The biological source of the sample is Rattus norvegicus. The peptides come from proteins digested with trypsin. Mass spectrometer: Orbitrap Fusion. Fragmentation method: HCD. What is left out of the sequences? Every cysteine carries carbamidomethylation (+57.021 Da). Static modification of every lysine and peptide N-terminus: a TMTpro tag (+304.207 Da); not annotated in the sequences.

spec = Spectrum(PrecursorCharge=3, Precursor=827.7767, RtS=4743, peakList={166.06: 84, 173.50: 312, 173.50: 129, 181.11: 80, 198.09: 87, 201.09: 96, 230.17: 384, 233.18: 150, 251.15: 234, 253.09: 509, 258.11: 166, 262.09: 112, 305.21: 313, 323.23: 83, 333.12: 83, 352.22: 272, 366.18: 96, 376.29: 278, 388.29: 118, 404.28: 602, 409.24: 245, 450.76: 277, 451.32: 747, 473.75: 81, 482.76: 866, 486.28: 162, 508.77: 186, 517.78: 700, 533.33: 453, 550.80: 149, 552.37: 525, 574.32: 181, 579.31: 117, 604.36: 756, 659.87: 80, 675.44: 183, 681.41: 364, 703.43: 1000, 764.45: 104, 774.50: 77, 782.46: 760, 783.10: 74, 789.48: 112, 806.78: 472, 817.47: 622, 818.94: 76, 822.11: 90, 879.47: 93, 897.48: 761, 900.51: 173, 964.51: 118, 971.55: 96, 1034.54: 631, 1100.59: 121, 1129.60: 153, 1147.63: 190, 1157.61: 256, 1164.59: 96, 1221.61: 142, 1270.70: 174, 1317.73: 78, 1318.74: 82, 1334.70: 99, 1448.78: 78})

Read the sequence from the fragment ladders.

Charge 3+ and m/z 827.7767 put the neutral mass of the precursor at 2480.308 Da.

y-ion ladder, read starting at the C-terminus, from H2O plus a proton (19.018):
y1 451.32: +432.30 = K(+304.21)
y2 552.37: +101.05 = T
y3 681.41: +129.04 = E
y4 782.46: +101.05 = T
y5 897.48: +115.02 = D
y6 1034.54: +137.06 = H
y7 1147.63: +113.09 = L/I
y9 1317.73: +170.10 = possibly A + V, or G + L/I (order not shown)
Interval from the last y ion to the full peptide (MH+): 1163.59 = a gap of unknown composition

Starting from a proton (1.007), the b series reads from the N-terminus:
b1 404.28: +403.27 = V with the terminal +304.21
b2 533.33: +129.05 = E
b3 604.36: +71.03 = A
b4 703.43: +99.07 = V
b5 817.47: +114.04 = N
b6 964.51: +147.04 = M(+15.99)
b8 1164.59: +200.08 = possibly A + E (order not shown)
b9 1221.61: +57.02 = G
b10 1334.70: +113.09 = L/I

From these steps alone: VEAVNM(ox){200.08}GLLHDTETK. Leu and Ile weigh the same, so both are written L.

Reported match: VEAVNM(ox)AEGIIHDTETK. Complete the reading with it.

AE weighs 200.080, for the gap of 200.08.
Peptide mass: 2480.308 Da (calculated).

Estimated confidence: very strong, 99%
Peak assignments: b4 = 703.43; y5 = 897.48; y4 = 782.46; b3 = 604.36; y1 = 451.32; y6^2+ = 517.78; y6 = 1034.54; b5 = 817.47; b1 = 404.28; y2 = 552.37; internal HD = 253.09; b2 = 533.33; y3 = 681.41; whole tag = 305.21; a1 = 376.29; b9-64 = 1157.61; internal IH = 251.15; y7 = 1147.63; y6-18^2+ = 508.77; a4 = 675.44; y7^2+ = 574.32; b10-64 = 1270.70; b6-64 = 900.51; internal AEG = 258.11; b9 = 1221.61; b8-64 = 1100.59; b6 = 964.51; a5 = 789.48; internal NM(ox) = 262.09; y4-18 = 764.45; b10 = 1334.70; b8 = 1164.59; b7-64 = 971.55; internal IHD = 366.18; internal EA = 201.09; y5-18 = 879.47; precursor-17^3+ = 822.11; internal NM(ox)A = 333.12; y9 M+1 = 1318.74; y9 = 1317.73